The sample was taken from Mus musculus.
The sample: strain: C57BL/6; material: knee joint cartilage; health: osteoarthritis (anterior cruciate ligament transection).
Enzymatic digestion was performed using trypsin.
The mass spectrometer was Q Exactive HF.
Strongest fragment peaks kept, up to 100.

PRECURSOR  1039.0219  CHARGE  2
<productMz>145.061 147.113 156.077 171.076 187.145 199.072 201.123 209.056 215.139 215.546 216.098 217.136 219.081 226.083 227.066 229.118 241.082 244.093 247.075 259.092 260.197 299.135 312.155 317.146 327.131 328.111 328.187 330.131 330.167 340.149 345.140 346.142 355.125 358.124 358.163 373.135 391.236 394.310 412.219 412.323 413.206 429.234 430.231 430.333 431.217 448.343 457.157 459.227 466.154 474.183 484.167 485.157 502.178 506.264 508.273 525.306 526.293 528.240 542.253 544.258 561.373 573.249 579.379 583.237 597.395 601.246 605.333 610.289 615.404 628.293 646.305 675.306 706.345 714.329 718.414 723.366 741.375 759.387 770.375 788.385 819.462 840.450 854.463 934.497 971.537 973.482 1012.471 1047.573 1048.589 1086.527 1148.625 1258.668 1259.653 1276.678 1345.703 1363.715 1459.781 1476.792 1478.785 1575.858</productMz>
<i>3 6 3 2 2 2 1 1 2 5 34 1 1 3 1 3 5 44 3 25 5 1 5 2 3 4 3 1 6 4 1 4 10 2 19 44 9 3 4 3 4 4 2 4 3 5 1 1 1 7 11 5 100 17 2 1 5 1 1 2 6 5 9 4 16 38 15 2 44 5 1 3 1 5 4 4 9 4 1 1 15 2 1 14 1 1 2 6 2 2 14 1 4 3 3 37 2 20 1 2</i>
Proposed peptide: [Carbamidomethyl]-DAEEVISQTIDTIVDMIK
How sure: 0.70
Neutral mass: 2076.029 Da
Ion assignments:
147.113,y1
260.197,y2
391.236,y3
506.264,y4
605.333,y5
718.414,y6
819.462,y7
934.497,y8
1047.573,y9
1148.625,y10
1276.678,y11
1363.715,y12
1476.792,y13
1575.858,y14
244.093,b2
373.135,b3
502.178,b4
601.246,b5
714.329,b6
1258.668,y11-H2O
1259.653,y11-NH3
1345.703,y12-H2O
1459.781,y13-NH3
226.083,b2-H2O
355.125,b3-H2O
484.167,b4-H2O
583.237,b5-H2O
1012.471,b9-H2O
145.061,a1
216.098,a2
345.140,a3
474.183,a4
573.249,a5
187.145,int TI-CO
201.123,int IS
215.139,int TI
219.081,int DM-CO
229.118,int EV
241.082,int EE-H2O
247.075,int DM
259.092,int EE
299.135,int SQT-H2O
312.155,int TID-H2O
317.146,int SQT
328.187,int IVD
330.131,int AEE
330.167,int TID
340.149,int EEV-H2O
346.142,int VDM
358.163,int EEV
429.234,int EVIS
430.231,int ISQT
459.227,int IVDM